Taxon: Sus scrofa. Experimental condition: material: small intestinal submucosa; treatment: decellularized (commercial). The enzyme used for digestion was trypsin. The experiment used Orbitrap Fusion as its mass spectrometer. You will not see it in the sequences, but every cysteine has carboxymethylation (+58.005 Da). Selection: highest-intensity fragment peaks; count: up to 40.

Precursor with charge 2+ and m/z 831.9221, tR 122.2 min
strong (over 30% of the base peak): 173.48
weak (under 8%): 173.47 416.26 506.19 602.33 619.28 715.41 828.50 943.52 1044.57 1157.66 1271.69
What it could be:
1. IDM(+31.99)NLTDLLGELQR - 0.85
Modifications: dioxidation on M3 | Precursor error: +0.1 ppm | Explained intensity: 21% | Backbone bonds with an ion: 8 of 13 | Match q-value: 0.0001
What each peak is: 1044.57 = y9; 602.33 = y5; 715.41 = y6; 943.52 = y8; 506.19 = b4; 828.50 = y7; 1157.66 = y10; 1271.69 = y11; 619.28 = b5; 416.26 = y3